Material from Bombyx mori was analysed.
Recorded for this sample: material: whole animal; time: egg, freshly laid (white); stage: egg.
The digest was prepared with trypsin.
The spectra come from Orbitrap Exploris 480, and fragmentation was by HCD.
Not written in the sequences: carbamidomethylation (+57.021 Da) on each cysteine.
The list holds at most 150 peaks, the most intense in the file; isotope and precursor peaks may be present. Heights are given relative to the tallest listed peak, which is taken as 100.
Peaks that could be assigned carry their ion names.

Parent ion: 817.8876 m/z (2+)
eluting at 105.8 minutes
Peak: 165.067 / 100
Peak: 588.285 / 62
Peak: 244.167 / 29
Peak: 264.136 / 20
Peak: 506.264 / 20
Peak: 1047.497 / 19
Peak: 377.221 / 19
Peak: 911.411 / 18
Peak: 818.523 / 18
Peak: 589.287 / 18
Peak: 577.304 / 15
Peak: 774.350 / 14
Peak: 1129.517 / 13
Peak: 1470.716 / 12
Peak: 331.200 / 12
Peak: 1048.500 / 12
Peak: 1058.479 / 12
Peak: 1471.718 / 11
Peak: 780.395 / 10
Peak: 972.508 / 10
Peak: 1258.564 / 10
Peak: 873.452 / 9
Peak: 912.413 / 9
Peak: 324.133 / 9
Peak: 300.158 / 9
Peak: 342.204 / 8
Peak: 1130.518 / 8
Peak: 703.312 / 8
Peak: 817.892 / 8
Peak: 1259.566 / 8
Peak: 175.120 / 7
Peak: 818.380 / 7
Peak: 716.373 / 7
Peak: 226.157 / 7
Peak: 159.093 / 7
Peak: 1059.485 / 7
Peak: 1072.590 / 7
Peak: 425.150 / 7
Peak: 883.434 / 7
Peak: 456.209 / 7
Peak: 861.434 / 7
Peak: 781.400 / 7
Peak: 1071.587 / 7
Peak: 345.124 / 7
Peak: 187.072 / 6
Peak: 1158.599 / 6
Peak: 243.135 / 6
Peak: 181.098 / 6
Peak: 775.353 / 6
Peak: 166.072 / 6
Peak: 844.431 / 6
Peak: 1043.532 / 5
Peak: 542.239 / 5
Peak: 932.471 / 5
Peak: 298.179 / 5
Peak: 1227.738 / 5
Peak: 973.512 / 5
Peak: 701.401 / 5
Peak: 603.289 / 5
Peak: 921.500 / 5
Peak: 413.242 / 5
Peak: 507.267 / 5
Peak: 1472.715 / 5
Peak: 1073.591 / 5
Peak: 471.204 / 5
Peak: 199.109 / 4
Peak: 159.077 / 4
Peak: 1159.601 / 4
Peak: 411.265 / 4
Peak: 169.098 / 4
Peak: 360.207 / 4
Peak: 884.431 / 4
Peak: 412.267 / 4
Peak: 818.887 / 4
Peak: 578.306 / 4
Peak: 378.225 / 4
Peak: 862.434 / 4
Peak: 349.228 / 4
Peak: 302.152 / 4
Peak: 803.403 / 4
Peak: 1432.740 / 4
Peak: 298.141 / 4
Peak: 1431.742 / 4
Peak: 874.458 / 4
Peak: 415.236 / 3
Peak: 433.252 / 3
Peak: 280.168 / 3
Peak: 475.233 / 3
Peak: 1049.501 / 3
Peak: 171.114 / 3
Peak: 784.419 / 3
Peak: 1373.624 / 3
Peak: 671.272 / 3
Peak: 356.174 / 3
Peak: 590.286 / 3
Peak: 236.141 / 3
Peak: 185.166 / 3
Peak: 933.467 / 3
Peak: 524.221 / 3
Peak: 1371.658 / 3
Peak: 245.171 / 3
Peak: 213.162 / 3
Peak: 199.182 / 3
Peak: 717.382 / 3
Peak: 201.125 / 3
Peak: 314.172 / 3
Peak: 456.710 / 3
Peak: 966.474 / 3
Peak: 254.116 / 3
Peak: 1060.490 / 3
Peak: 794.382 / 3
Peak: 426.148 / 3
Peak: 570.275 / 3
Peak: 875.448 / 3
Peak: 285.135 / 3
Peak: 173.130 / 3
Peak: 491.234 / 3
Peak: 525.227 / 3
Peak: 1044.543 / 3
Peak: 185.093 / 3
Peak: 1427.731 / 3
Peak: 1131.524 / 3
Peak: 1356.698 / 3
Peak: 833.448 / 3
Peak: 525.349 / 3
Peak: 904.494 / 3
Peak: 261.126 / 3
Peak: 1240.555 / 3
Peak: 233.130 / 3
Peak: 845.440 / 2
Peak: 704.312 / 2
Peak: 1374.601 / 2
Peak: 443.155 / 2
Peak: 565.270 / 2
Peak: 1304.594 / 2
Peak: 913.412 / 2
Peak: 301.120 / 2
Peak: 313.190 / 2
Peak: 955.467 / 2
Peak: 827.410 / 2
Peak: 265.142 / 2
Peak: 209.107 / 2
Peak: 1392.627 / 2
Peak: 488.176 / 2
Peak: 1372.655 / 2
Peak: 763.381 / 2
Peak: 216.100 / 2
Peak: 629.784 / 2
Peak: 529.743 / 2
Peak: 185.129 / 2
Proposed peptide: not identified